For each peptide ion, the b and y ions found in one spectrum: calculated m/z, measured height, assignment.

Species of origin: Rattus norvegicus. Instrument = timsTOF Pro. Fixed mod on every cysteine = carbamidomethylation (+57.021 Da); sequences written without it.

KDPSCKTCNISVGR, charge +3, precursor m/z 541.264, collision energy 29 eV
1) 331.21(50) y3
2) 358.67(51) b6(2+)
3) 418.24(42) y4
4) 489.21(61) b8(2+)
5) 531.32(55) y5
6) 597.79(100) y10(2+)
7) 641.31(80) y11(2+)
8) 645.37(55) y6
9) 689.83(93) y12(2+)
10) 747.35(53) y13(2+)
11) 805.40(50) y7
12) 817.39(18) b7
13) 906.45(36) y8
14) 1034.54(64) y9
15) 1194.57(28) y10

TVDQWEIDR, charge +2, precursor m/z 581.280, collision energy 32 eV
1) 290.15(100) y2
2) 403.23(56) y3
3) 532.27(46) y4
4) 718.35(38) y5
5) 846.41(50) y6
6) 872.41(59) b7
7) 961.44(90) y7
8) 1060.51(49) y8

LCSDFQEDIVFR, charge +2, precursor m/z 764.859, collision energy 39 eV
1) 274.12(77) b2
2) 322.19(92) y2
3) 421.26(92) y3
4) 476.18(54) b4
5) 534.34(100) y4
6) 623.25(58) b5
7) 649.37(64) y5
8) 751.31(59) b6
9) 778.41(33) y6
10) 906.47(38) y7
11) 995.38(23) b8
12) 1168.56(38) y9
13) 1207.53(41) b10
14) 1255.60(60) y10

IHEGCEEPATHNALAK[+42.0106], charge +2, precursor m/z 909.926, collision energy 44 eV
1) 251.15(92) b2
2) 373.24(100) y3
3) 380.19(68) b3
4) 558.32(71) y5
5) 597.24(62) b5
6) 695.38(68) y6
7) 726.29(96) b6
8) 796.43(42) y7
9) 855.33(56) b7
10) 867.47(36) y8
11) 964.52(86) y9
12) 1023.42(40) b9
13) 1222.61(27) y11
14) 1375.57(39) b12
15) 1382.64(45) y12
16) 1439.66(40) y13
17) 1568.70(9) y14

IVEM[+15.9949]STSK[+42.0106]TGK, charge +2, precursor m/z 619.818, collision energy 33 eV
1) 204.13(11) y2
2) 213.16(22) b2
3) 305.18(30) y3
4) 342.20(44) b3
5) 475.29(22) y4
6) 489.24(24) b4
7) 562.32(47) y5
8) 576.27(4) b5
9) 663.37(48) y6
10) 677.32(6) b6
11) 750.40(88) y7
12) 764.35(2) b7
13) 897.43(76) y8
14) 934.46(10) b8
15) 1026.48(100) y9
16) 1035.50(7) b9
17) 1092.52(3) b10
18) 1125.55(19) y10

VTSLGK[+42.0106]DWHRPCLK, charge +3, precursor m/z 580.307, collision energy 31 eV
1) 420.23(14) y3
2) 517.28(26) y4
3) 556.28(20) y8(2+)
4) 628.37(18) b6
5) 641.33(21) y9(2+)
6) 669.84(23) y10(2+)
7) 673.38(14) y5
8) 726.38(43) y11(2+)
9) 769.90(100) y12(2+)
10) 810.44(10) y6
11) 820.42(49) y13(2+)
12) 996.52(5) y7
13) 1111.55(9) y8
14) 1281.65(7) y9
15) 1338.67(9) y10

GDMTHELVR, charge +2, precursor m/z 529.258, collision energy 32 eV
1) 387.27(63) y3
2) 405.14(46) b4
3) 516.31(67) y4
4) 542.20(41) b5
5) 653.37(54) y5
6) 671.25(72) b6
7) 754.42(100) y6
8) 784.33(52) b7
9) 885.46(41) y7

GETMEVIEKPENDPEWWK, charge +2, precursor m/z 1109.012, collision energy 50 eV
1) 519.27(62) y3
2) 647.27(53) b6
3) 745.37(100) y5
4) 760.35(26) b7
5) 889.40(38) b8
6) 1200.53(74) y9

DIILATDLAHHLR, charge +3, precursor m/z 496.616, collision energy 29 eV
1) 288.20(38) y2
2) 373.72(54) y6(2+)
3) 425.26(25) y3
4) 431.24(100) y7(2+)
5) 455.29(32) b4
6) 481.76(51) y8(2+)
7) 517.28(57) y9(2+)
8) 562.32(47) y4
9) 573.82(73) y10(2+)
10) 630.36(59) y11(2+)
11) 633.36(75) y5
12) 746.44(25) y6
13) 861.47(73) y7
14) 962.52(29) y8
15) 1033.55(33) y9
16) 1146.64(30) y10

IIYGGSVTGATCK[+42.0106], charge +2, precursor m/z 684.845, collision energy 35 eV
1) 227.18(32) b2
2) 349.15(100) y2
3) 390.24(39) b3
4) 450.20(55) y3
5) 504.28(33) b5
6) 521.24(11) y4
7) 578.26(35) y5
8) 591.31(17) b6
9) 679.31(40) y6
10) 690.38(24) b7
11) 778.38(23) y7
12) 791.43(23) b8
13) 848.45(35) b9
14) 865.41(18) y8
15) 919.49(27) b10
16) 922.43(13) y9
17) 979.45(41) y10
18) 1020.54(5) b11
19) 1142.51(45) y11